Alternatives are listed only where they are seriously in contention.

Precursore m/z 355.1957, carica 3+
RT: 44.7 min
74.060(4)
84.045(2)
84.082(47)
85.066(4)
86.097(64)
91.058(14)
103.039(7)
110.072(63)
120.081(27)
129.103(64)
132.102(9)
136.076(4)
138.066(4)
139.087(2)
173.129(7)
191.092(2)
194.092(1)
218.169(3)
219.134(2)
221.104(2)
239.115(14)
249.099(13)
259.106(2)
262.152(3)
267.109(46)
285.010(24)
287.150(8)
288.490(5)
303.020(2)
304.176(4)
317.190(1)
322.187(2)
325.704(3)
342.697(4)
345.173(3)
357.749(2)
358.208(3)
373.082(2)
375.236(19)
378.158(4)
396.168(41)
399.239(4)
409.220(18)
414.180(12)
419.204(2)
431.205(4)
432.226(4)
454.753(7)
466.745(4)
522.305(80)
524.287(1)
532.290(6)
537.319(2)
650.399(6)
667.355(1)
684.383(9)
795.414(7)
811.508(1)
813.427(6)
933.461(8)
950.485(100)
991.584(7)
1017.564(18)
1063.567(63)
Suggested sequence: HEFKFRSI, very strong, 99%
Modifications: none
Elemental formula: C50H74N14O12
Theoretical neutral mass: 1062.5611 Da
Mass error: +3.9 ppm
Matched intensity: 60%
Backbone bonds with an ion: 6 of 7
Source protein: Aminopeptidase B (RNPEP, Q9H4A4)
Residues: 443-450
Organism: Homo sapiens
Precursor neutral mass: 1062.565 Da
Residues whose order the peaks leave open: H1-E2
Ions assigned: 132.102: y1, 219.134: y2, 375.236: y3, 522.305: y4, 650.399: y5, 325.704: y5^2+, 399.239: y6^2+, 267.109: b2, 414.180: b3, 345.173: b5^2+, 466.745: b7^2+, 358.208: y3-17, 317.190: y5-17^2+, 454.753: y7-18^2+, 249.099: b2-18, 396.168: b3-18, 239.115: a2, 532.290: precursor^2+, 1063.567: precursor, 304.176: internal-FR, 84.045: Imm-E-18, 84.082: Imm-K-17, 86.097: Imm-L/I, 110.072: Imm-H, 120.081: Imm-F

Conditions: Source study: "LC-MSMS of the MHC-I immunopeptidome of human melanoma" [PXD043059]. Sample origin: Homo sapiens. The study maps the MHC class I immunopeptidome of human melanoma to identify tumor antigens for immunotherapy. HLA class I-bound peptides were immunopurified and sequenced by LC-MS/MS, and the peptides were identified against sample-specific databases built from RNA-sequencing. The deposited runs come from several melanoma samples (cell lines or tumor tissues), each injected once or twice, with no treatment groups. Experimental condition: extract: MHC class I immunoprecipitated peptides. Data were acquired on peptides that had not been treated with a protease. Tandem mass spectra were obtained on orbitrap.